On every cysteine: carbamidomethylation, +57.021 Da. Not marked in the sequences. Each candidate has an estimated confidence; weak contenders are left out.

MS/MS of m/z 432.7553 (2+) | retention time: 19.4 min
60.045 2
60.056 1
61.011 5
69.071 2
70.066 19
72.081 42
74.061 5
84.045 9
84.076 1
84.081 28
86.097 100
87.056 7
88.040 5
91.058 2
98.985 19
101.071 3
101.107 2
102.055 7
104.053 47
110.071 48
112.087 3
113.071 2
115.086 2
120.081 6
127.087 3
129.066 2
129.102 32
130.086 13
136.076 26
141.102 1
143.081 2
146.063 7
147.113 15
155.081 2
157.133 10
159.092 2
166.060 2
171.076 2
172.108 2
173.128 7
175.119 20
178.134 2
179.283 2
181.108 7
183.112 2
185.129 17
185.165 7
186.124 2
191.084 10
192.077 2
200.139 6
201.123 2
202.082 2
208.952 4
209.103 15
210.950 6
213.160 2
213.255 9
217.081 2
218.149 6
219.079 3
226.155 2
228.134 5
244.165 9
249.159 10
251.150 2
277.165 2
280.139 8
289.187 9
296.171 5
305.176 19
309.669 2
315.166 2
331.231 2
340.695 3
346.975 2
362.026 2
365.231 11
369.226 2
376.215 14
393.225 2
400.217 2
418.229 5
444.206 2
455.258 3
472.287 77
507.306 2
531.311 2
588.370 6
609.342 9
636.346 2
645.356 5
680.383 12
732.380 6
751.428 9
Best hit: IAAHPSLR (confidence 0.90)
PTMs: none
Molecular formula: C38H65N13O10
Calculated mass: 863.4977 Da
Precursor mass error: -2.0 ppm
Intensity explained: 49%
Bonds covered: 5 of 7
Protein: PX domain-containing protein (DPMN_098890, A0A9D4R636)
Protein positions: 122-129
Precursor neutral mass: 863.496 Da
Stretches of unproven order: P5-L7
Peaks accounted for: y1+ (175.119) | y4+ (472.287) | y5+ (609.342) | y5++ (305.176) | y6+ (680.383) | y6++ (340.695) | y7+ (751.428) | y7++ (376.215) | b2+ (185.129) | b4+ (393.225) | y4-NH3+ (455.258) | y4-NH3++ (228.134) | y5-H2O++ (296.171) | a2+ (157.133) | a4+ (365.231) | int(AA-CO) (115.086) | int(AA) (143.081) | int(SL-CO) (173.128) | int(AH-CO) (181.108) | int(SL-H2O) (183.112) | int(SL) (201.123) | int(AH) (209.103) | int(AAH) (280.139) | imm(S) (60.045) | imm(P) (70.066) | imm(L/I) (86.097) | imm(H) (110.071) | imm(R-NH3) (112.087)

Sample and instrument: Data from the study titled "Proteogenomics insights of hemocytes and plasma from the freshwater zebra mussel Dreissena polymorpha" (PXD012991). Species of origin: Dreissena polymorpha. The peptides result from digestion with trypsin. These spectra were measured on Q Exactive.